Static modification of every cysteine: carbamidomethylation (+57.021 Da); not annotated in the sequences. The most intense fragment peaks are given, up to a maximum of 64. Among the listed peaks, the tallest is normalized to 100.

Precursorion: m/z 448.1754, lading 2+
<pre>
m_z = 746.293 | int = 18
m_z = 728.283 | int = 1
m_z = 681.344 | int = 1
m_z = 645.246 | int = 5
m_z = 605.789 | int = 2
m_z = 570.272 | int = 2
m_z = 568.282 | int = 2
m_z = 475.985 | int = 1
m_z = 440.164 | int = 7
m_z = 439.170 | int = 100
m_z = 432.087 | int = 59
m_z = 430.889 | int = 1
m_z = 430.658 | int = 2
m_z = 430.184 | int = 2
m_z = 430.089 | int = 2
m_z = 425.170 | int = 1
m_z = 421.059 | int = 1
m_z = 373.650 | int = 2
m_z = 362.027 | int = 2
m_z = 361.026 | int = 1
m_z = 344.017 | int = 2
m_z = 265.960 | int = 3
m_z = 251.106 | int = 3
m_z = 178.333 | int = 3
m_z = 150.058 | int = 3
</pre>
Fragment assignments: -
Interpretation: no reliable match
Neutral mass: 894.336 Da

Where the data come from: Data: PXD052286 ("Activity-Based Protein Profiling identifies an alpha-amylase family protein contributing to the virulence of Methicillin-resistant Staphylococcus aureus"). The sample comes from Staphylococcus aureus. The sample: strain: USA300 JE2; material: cells; medium: tryptic soy agar with 100 mM MgCl2; time: 24 h growth; extract: streptavidin enrichment of probe-labelled proteins. The digesting enzyme was trypsin. Spectra were acquired by CID fragmentation; the instrument was LTQ Orbitrap.